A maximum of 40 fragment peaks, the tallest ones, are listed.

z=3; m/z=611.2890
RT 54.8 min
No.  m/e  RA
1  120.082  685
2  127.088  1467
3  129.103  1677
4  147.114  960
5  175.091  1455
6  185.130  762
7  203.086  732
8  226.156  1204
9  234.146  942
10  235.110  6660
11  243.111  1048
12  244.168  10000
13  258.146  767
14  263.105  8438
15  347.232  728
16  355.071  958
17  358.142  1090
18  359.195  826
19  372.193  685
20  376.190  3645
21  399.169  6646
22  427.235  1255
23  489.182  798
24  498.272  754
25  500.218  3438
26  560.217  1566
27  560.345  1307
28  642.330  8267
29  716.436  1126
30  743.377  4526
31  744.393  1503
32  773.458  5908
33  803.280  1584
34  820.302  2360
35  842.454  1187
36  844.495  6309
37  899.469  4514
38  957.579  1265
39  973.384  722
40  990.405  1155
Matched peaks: 147.114 is y1 +K, 244.168 is y2 +P, 359.195 is y3 +D, 642.330 is y5 +PW, 743.377 is y6 +T, 372.193 is y6^2+, 842.454 is y7 +V, 899.469 is y8 +G, 203.086 is b2 +AM, 560.217 is b5 +NQD, 820.302 is b7 +ME, 990.405 is b9 +IG, 129.103 is y1-H2O, 226.156 is y2-H2O, 498.272 is y9-NH3^2+, 803.280 is b7-NH3, 973.384 is b9-NH3, 175.091 is a2, 243.111 is int. NQ, 258.146 is int. GVT, 399.169 is int. PWD, 489.182 is int. MNQD, 500.218 is int. TPWD
Candidate: AMNQDMEIGVTPWDPK
Certainty: firm, 99%
Molecular formula: C79H122N20O26S2; Mass error: +9.3 ppm; Intensity explained: 56%; Bond coverage: 10 of 15; From protein: G protein-activated inward rectifier potassium channel 4 (KCNJ5, P48544); Residues: 8-23

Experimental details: The sample material stems from Homo sapiens. The data were collected using HCD fragmentation.